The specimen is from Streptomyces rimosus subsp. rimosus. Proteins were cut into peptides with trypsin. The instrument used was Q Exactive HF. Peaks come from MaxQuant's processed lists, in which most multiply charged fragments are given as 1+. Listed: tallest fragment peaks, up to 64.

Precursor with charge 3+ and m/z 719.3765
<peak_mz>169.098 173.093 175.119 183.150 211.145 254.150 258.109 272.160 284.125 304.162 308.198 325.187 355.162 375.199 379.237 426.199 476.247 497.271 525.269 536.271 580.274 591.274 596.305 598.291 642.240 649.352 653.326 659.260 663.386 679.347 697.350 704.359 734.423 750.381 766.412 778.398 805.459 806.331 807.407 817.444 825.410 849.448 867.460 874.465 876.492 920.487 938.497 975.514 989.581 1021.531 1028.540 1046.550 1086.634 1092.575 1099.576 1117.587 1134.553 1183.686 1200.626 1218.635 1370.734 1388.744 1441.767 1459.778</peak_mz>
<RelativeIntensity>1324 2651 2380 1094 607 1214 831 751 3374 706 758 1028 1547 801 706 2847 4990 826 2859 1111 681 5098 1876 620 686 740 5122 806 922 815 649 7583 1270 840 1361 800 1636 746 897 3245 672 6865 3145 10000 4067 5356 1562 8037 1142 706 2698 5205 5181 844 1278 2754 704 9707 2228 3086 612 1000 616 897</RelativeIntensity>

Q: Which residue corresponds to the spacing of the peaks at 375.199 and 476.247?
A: The separation is 101.048, consistent with threonine (T) at residue mass 101.048.

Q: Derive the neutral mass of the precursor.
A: Applying (m/z − 1.00728) × 3 yields 2155.108 Da.

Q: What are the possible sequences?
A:
1. ATPADAAVAGITAATGLLDTAER	0.99

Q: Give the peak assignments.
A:
| m/z | ion |
|---|---|
| 169.098 | int PA |
| 173.093 | b2 |
| 175.119 | y1 |
| 254.150 | int GIT-H2O |
| 258.109 | int ADA |
| 272.160 | int GIT |
| 284.125 | int PAD |
| 304.162 | y2 |
| 355.162 | int PADA |
| 375.199 | y3 |
| 426.199 | int PADAA |
| 476.247 | y4 |
| 525.269 | int PADAAV |
| 580.274 | b7-H2O |
| 591.274 | y5 |
| 679.347 | b8-H2O |
| 697.350 | b8 |
| 704.359 | y6 |
| 750.381 | b9-H2O |
| 807.407 | b10-H2O |
| 817.444 | y7 |
| 825.410 | b10 |
| 874.465 | y8 |
| 920.487 | b11-H2O |
| 938.497 | b11 |
| 975.514 | y9 |
| 1021.531 | b12-H2O |
| 1028.540 | y10-H2O |
| 1046.550 | y10 |
| 1092.575 | b13-H2O |
| 1099.576 | y11-H2O |
| 1117.587 | y11 |
| 1200.626 | y12-H2O |
| 1218.635 | y12 |
| 1370.734 | y14-H2O |
| 1388.744 | y14 |
| 1441.767 | y15-H2O |
| 1459.778 | y15 |

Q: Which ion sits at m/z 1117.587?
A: m/z 1117.587, ion y11, the last 11 residues (AATGLLDTAER), charge 1+.